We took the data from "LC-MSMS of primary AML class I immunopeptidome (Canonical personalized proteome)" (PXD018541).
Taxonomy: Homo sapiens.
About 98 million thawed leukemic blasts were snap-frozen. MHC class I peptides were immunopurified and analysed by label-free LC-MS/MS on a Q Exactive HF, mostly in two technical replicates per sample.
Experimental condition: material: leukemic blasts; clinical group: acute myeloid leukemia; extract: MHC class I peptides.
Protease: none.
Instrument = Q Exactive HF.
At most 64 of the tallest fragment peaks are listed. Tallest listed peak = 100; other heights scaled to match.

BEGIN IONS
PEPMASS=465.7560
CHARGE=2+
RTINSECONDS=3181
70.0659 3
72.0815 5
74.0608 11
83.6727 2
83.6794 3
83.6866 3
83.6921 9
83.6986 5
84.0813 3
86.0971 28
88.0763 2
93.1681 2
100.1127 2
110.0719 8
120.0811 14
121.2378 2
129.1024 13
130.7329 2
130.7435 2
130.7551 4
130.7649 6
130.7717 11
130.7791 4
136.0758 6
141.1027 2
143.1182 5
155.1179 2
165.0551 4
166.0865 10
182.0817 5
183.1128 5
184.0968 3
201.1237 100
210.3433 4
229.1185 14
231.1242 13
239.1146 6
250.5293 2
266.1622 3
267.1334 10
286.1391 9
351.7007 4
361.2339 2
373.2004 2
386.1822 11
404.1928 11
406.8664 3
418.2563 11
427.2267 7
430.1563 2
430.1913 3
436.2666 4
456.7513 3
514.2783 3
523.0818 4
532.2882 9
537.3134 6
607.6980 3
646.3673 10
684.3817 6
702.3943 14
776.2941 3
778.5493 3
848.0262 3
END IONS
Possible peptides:
#1 DLGIKHTF [0.99]
Chemical formula: C43H67N11O12 | Calculated mass: 929.4971 Da | Share of listed intensity explained: 61% | Backbone bonds with an ion: 6 of 7 | Species: Homo sapiens | Observed mass: 929.497 Da
Peak annotations: 74.0608 [T immonium], 84.0813 [K-NH3 immonium], 86.0971 [L/I immonium], 110.0719 [H immonium], 120.0811 [F immonium], 166.0865 [y1], 201.1237 [a2], 229.1185 [b2], 239.1146 [internal-HT], 266.1622 [internal-KH], 267.1334 [y2], 286.1391 [b3], 351.7007 [y6²⁺], 386.1822 [y3-H2O], 404.1928 [y3], 436.2666 [internal-GIKH], 456.7513 [parent-H2O²⁺], 514.2783 [y4-H2O], 532.2882 [y4], 646.3673 [b6-H2O], 684.3817 [y6-H2O], 702.3943 [y6]